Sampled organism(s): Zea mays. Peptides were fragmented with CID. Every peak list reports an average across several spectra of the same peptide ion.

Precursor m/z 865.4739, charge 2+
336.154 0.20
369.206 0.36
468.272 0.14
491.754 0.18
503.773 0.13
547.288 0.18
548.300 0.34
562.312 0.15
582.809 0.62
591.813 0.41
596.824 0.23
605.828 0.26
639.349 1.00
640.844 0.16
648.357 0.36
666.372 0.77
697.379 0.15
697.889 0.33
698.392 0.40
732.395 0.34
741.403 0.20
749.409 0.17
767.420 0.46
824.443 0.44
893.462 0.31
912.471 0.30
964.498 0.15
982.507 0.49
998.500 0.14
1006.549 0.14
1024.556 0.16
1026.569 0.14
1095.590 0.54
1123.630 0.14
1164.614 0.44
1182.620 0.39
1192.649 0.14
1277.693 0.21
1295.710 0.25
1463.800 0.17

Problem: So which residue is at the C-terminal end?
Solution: Methionine (M).

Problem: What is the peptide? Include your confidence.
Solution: LASPPSLTGSAISLVSVM
Match probability: 0.99

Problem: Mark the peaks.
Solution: 336.154 is y3, 369.206 is b4, 548.300 is y5, 648.357 is b7-H2O, 666.372 is b7, 749.409 is b8-H2O, 767.420 is b8, 824.443 is b9, 893.462 is b10-H2O, 964.498 is b11-H2O, 982.507 is b11, 1095.590 is b12, 1164.614 is b13-H2O, 1182.620 is b13, 1277.693 is b14-H2O, 1295.710 is b14, 1463.800 is b16-H2O

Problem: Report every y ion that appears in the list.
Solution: y3 and y5.